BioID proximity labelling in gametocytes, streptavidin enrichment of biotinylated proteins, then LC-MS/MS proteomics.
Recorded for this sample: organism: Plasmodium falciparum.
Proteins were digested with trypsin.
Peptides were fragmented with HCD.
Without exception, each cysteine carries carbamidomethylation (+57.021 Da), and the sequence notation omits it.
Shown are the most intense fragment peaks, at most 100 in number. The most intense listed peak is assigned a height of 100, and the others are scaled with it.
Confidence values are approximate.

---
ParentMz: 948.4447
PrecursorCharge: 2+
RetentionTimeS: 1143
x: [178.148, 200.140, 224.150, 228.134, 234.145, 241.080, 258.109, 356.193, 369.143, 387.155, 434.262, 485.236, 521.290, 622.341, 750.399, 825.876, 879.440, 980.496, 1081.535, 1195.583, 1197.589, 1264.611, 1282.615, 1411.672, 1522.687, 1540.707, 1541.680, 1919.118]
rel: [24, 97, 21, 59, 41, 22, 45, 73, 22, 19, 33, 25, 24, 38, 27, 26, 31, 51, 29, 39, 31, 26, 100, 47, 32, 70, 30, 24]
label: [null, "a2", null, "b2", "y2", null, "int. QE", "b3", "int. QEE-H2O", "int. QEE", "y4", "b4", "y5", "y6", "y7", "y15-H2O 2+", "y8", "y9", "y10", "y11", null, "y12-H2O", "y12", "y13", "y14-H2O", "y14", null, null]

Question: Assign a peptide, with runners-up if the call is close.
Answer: NLQEESNTTEQTSSLSK (confidence 99%)

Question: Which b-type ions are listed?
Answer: b2, b3 and b4.

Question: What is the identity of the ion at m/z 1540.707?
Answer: That peak, m/z 1540.707, is y14: the last 14 residues (EESNTTEQTSSLSK), charge 1+.

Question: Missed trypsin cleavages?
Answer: It has none.